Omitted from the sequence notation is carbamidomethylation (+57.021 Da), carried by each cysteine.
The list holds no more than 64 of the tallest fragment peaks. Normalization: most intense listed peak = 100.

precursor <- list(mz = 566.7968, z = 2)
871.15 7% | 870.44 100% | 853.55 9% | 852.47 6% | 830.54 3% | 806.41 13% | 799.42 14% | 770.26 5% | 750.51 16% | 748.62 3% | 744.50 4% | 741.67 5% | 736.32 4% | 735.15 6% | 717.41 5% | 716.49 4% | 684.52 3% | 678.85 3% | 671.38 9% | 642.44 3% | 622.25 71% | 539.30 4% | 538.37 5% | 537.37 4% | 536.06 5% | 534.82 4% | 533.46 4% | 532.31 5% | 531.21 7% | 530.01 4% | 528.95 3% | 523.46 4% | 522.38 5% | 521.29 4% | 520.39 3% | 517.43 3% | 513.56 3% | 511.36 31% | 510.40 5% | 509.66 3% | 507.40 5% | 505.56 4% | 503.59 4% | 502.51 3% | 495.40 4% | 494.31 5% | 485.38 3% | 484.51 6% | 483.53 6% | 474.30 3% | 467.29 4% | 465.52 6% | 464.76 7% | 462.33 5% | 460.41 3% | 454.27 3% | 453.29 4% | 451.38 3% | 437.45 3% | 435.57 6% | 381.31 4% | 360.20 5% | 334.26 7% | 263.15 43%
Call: QVVALCQAPF, probability 99%
Molecular formula: C51H81N13O14S; Share of listed intensity explained: 58%; Source protein: Glutamate--glyoxylate aminotransferase 1 (GGAT1, Q9LR30); Species: Arabidopsis thaliana; Residues the ladder does not order: Q1-V3, A4-L5, P9-F10
Labelled peaks: 263.15 y2, 334.26 y3, 381.31 b4-NH3, 462.33 y4, 494.31 b5-NH3, 511.36 b5, 622.25 y5, 671.38 b6, 799.42 b7, 806.41 y7, 852.47 b8-H2O, 853.55 b8-NH3, 870.44 b8

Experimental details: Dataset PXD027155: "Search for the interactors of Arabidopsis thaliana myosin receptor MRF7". Taxonomy: Arabidopsis thaliana. Protease used: trypsin. The spectra come from LTQ Orbitrap Velos, and fragmentation was by CID. Expect fragment mass errors of up to 0.5 m/z.